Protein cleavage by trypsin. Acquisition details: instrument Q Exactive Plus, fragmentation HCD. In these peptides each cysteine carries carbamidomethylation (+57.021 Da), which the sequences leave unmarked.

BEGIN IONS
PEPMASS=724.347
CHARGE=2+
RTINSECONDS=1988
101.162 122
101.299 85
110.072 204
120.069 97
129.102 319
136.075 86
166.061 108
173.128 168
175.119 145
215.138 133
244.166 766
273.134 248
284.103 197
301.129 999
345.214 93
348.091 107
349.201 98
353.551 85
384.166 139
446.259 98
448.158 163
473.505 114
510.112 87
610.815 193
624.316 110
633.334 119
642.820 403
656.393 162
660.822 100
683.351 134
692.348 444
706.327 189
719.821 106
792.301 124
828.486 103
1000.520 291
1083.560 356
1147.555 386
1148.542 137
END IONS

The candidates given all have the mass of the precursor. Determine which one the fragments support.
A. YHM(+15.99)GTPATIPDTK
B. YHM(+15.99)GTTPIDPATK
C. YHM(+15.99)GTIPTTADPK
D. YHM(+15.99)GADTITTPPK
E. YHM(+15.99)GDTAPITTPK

E, peptide YHM(+15.99)GDTAPITTPK.

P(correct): 0.99
Fragment matches:
immonium H: 110.072
y1-H2O: 129.102
immonium Y: 136.075
int IT: 215.138
y2: 244.166
a2: 273.134
b2: 301.129
y3: 345.214
b3-CH4SO: 384.166
y4: 446.259
b3: 448.158
y12-CH4SO^2: 610.815
y12^2: 642.820
y6: 656.393
p-CH4SO^2: 692.348
b7: 792.301
y8: 828.486
y10: 1000.520
y11-CH4SO: 1083.560
y11: 1147.555